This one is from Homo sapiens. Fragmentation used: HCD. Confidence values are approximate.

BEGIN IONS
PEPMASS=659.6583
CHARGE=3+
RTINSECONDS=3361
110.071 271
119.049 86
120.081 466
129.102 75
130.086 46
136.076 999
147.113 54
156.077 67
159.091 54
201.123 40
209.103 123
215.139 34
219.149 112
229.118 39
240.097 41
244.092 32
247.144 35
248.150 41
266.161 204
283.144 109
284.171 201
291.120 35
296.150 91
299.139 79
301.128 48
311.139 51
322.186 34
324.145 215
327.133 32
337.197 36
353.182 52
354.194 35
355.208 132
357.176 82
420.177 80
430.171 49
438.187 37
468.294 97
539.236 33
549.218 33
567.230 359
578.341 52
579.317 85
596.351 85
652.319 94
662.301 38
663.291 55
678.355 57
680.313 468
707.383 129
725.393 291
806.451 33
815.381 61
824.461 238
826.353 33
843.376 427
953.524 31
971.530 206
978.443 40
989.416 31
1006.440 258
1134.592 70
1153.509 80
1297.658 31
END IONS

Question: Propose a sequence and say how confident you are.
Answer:
- HWNEIYYFVEQLAHK, 99%

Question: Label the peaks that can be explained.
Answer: y(1) +K (147.113) | y(2) +H (284.171) | y(3) +A (355.208) | y(4) +L (468.294) | y(5) +Q (596.351) | y(6) +E (725.393) | y(7) +V (824.461) | y(8) +F (971.530) | y(9) +Y (1134.592) | y(10) +Y (1297.658) | b(2) +HW (324.145) | b(3) +N (438.187) | b(4) +E (567.230) | b(5) +I (680.313) | b(6) +Y (843.376) | b(7) +Y (1006.440) | b(8) +F (1153.509) | y(1)-H2O (129.102) | y(1)-NH3 (130.086) | y(2)-H2O (266.161) | y(3)-H2O (337.197) | y(6)-H2O (707.383) | y(6)-H2O++ (354.194) | y(7)-H2O (806.451) | y(8)-H2O (953.524) | b(3)-H2O (420.177) | b(4)-H2O (549.218) | b(5)-H2O (662.301) | b(5)-NH3 (663.291) | b(6)-NH3 (826.353) | b(7)-NH3 (989.416) | a(2) (296.150) | a(4) (539.236) | a(5) (652.319) | a(6) (815.381) | a(7) (978.443) | int VE-CO (201.123) | int AH (209.103) | int FV-CO (219.149) | int VE (229.118) | int NE (244.092) | int FV (247.144) | int YF-CO (283.144) | int YY-CO (299.139) | int WN (301.128) | int YF (311.139) | int LAH (322.186) | int YY (327.133) | int NEI (357.176) | int WNE (430.171) | imm H (110.071) | imm F (120.081) | imm Y (136.076) | imm W (159.091)

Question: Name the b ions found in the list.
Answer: b2, b3, b4, b5, b6, b7 and b8.

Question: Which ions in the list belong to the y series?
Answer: y1, y2, y3, y4, y5, y6, y7, y8, y9 and y10.

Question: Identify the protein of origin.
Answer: Anthrax toxin receptor 1 (ANTXR1, Q9H6X2), residues 58 to 72.